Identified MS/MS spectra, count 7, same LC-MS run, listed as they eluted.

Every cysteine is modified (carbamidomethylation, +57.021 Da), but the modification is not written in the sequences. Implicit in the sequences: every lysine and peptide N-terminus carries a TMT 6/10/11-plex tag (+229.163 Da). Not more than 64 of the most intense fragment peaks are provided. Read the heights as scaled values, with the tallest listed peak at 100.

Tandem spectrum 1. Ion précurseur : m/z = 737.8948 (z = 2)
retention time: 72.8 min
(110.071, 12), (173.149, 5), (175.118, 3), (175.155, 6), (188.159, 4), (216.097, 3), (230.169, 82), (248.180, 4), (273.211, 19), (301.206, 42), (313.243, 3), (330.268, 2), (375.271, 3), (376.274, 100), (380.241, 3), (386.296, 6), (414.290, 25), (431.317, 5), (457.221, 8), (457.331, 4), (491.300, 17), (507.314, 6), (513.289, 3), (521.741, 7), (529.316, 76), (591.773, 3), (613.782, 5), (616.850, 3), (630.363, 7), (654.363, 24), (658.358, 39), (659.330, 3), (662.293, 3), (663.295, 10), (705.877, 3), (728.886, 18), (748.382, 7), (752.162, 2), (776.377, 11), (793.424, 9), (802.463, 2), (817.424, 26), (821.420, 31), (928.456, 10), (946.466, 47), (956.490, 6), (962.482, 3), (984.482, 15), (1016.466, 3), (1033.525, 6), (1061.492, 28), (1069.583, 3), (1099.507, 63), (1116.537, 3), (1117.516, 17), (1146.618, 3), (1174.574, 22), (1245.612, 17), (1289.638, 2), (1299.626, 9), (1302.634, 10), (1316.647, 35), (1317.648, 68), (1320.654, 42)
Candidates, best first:
  ALDEYYDK (0.99)
Mods: only the fixed ones
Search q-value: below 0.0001
Fragment ions: 230.169 (whole tag), 273.211 (a1), 301.206 (b1), 376.274 (y1), 386.296 (a2), 414.290 (b2), 491.300 (y2), 529.316 (b3), 630.363 (a4), 654.363 (y3), 658.358 (b4), 728.886 (p-H2O++), 793.424 (a5), 817.424 (y4), 821.420 (b5), 928.456 (y5-H2O), 946.466 (y5), 956.490 (a6), 984.482 (b6), 1061.492 (y6), 1099.507 (b7), 1174.574 (y7)

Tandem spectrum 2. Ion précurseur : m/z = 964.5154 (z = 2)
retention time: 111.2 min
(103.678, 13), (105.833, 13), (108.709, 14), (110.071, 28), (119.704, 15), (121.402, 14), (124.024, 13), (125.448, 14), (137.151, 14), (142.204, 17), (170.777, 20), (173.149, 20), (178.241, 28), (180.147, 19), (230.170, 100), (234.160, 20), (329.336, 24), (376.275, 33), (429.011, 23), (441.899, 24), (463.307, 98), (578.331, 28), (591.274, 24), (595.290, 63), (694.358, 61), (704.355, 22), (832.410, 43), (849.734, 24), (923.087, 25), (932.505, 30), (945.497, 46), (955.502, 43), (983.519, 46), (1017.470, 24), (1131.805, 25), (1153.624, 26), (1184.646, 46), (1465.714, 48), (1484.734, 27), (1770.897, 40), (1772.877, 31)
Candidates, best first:
  GSGCLAGIYLEDSK (0.99)
Mods: only the fixed ones
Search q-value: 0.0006
Fragment ions: 230.170 (whole tag), 376.275 (y1), 463.307 (y2), 578.331 (y3), 591.274 (b4), 704.355 (b5), 832.410 (b7), 945.497 (b8), 955.502 (p-H2O++), 983.519 (y6), 1153.624 (y8), 1465.714 (b12)

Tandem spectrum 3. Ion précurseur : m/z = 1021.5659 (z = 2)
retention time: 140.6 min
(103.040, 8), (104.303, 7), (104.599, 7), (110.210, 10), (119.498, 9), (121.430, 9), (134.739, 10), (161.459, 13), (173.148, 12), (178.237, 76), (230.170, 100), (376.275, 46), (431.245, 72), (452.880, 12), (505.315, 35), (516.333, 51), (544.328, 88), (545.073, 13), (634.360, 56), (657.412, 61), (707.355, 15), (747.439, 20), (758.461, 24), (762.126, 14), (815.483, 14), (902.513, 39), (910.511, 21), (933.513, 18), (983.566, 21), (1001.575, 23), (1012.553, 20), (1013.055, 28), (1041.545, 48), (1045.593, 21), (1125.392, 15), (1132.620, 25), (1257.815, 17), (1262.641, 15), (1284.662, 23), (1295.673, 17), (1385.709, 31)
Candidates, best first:
  SNLITGSVMYIEEK (0.99)
Mods: only the fixed ones
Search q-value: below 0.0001
Fragment ions: 230.170 (whole tag), 376.275 (y1), 431.245 (b2), 505.315 (y2), 516.333 (a3), 544.328 (b3), 634.360 (y3), 657.412 (b4), 747.439 (y4), 758.461 (b5), 815.483 (b6), 902.513 (b7), 910.511 (y5), 983.566 (b8-H2O), 1001.575 (b8), 1012.553 (p-H2O++), 1013.055 (p-NH3++), 1041.545 (y6), 1132.620 (b9), 1284.662 (y9), 1295.673 (b10), 1385.709 (y10)

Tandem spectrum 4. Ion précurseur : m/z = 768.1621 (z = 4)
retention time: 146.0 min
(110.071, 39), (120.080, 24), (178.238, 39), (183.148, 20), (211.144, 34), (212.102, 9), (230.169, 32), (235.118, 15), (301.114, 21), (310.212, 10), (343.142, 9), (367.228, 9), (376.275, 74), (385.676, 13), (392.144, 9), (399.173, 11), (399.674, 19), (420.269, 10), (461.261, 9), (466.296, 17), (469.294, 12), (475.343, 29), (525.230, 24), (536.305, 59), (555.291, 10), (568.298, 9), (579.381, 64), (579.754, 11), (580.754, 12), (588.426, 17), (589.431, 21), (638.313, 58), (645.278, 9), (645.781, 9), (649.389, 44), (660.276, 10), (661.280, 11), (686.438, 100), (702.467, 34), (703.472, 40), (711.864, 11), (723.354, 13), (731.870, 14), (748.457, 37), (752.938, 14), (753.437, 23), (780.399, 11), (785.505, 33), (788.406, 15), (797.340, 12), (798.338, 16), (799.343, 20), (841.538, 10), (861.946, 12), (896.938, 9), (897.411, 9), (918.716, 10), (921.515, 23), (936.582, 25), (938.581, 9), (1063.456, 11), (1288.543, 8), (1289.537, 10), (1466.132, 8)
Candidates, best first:
  HVIPMNPNTNDLFSAVGDGIVLCK (0.90)
Mods: only the fixed ones
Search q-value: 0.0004
Fragment ions: 110.071 (Imm-H), 120.080 (Imm-F), 230.169 (whole tag), 310.212 (VIP internal), 343.142 (PMN internal), 367.228 (b1), 376.275 (y1), 461.261 (b6++), 466.296 (b2), 536.305 (y2), 579.381 (b3), 649.389 (y3), 723.354 (b11-NH3++), 731.870 (b11++), 748.457 (y4), 788.406 (b12++), 861.946 (b13++), 896.938 (b14-NH3++), 921.515 (b6)

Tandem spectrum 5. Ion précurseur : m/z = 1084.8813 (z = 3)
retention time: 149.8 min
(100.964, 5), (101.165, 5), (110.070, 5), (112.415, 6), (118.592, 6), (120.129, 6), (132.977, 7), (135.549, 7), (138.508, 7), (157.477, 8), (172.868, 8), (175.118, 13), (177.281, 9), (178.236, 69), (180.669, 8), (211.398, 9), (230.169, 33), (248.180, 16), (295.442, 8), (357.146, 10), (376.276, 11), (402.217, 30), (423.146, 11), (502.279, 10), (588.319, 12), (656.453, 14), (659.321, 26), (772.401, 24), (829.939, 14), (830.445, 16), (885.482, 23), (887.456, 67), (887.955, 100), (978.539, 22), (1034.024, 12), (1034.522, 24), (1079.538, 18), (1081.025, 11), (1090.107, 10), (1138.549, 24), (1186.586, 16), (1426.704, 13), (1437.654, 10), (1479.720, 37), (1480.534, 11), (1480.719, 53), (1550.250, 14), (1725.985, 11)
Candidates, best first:
  GDGAELIWDKDDPSAMDFVTSAANLR (0.90)
Mods: only the fixed ones
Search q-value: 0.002
Fragment ions: 175.118 (y1), 230.169 (whole tag), 402.217 (b2), 588.319 (DKD internal), 659.321 (b5), 772.401 (b6), 829.939 (b11++), 830.445 (b11++ 13C), 885.482 (b7), 887.456 (b12++), 887.955 (b12++ 13C), 978.539 (y9), 1034.024 (y17++), 1034.522 (y17++ 13C), 1186.586 (b9), 1479.720 (y14), 1480.719 (y14 13C)

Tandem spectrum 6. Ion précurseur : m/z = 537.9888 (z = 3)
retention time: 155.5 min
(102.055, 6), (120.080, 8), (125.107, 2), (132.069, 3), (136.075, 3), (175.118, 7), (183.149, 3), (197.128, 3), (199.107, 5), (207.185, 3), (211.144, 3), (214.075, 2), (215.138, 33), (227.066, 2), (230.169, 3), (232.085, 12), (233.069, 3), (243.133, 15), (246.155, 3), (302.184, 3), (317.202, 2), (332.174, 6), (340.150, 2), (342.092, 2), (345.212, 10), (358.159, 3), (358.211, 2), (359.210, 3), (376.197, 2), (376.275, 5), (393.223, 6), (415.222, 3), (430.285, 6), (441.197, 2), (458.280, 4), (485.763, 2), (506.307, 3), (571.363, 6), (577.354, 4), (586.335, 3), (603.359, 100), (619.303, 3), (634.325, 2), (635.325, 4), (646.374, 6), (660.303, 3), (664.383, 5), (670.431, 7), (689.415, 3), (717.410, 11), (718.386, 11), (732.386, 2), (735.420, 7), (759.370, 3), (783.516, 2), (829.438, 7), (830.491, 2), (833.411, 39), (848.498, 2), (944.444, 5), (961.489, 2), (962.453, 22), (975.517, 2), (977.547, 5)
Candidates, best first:
  DILVLPLDLTDR (0.90)
Mods: only the fixed ones
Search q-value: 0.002
Fragment ions: 175.118 (y1), 230.169 (whole tag), 317.202 (a1), 415.222 (y7++), 430.285 (a2), 458.280 (b2), 571.363 (b3), 619.303 (y5), 670.431 (b4), 732.386 (y6), 783.516 (b5), 829.438 (y7)

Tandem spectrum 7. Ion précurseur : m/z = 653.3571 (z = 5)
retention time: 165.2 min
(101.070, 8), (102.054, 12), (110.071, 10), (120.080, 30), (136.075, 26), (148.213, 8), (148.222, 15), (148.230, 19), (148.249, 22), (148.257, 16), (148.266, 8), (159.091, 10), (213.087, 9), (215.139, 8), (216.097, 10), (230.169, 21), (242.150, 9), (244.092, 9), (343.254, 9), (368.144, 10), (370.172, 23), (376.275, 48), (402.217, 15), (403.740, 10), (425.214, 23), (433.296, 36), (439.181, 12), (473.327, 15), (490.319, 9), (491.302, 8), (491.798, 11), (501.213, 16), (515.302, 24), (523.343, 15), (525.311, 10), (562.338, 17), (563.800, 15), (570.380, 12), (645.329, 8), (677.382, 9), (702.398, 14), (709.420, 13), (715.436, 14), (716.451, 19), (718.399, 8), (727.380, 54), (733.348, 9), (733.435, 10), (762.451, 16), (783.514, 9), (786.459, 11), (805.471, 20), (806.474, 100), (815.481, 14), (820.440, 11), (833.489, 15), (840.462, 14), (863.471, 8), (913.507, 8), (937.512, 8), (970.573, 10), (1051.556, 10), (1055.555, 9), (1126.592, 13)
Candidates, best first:
  GDIPDLSQAPSSLLDALEQHLASLEGK (0.90)
Mods: only the fixed ones
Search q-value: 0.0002
Fragment ions: 101.070 (Imm-Q), 102.054 (Imm-E), 110.071 (Imm-H), 230.169 (whole tag), 376.275 (y1), 402.217 (b2), 433.296 (y2), 515.302 (b3), 562.338 (y3), 727.380 (b5), 762.451 (y5), 815.481 (y6-H2O), 820.440 (y13++), 833.489 (y6), 840.462 (b6), 1055.555 (b8), 1126.592 (b9)

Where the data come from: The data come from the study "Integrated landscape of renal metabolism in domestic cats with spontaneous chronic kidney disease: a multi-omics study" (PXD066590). In terms of species, the sample is from Felis catus. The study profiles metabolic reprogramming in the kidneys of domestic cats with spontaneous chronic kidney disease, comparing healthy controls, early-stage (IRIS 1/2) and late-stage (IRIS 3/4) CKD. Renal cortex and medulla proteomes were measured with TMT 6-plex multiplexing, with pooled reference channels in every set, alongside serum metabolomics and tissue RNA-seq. Conditions of this sample: material: kidney cortex. Enzyme used for proteolysis: trypsin. Acquired on Orbitrap Fusion Lumos.